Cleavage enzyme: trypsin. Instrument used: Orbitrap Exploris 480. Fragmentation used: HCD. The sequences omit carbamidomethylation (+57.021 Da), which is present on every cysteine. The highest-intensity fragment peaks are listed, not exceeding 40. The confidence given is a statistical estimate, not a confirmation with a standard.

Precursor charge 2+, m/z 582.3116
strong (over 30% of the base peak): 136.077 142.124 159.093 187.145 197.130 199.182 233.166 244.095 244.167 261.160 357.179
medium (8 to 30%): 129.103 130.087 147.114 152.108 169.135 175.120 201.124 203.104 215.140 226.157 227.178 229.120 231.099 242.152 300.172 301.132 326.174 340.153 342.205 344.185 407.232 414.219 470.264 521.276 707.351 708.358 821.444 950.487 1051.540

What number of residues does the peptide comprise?
It contains 9 residues.

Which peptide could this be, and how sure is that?
LTELWNYPK - high

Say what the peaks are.
244.17 y2; 197.13 b2-H2O; 187.15 a2; 159.09 immonium W; 136.08 immonium Y; 129.10 y1-H2O; 147.11 y1; 215.14 b2; 407.23 y3; 707.35 y5; 326.17 b3-H2O; 521.28 y4; 414.22 int LWN; 130.09 y1-NH3; 226.16 y2-H2O; 344.19 b3

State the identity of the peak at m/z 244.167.
The signal at m/z 244.167 is annotated y2: the last 2 residues (PK), charge 1+.

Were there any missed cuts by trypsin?
No site was missed.

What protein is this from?
Prolyl endopeptidase (A0A8R2LWT0), residues 125 to 133; number of other genes with the same peptide: 2.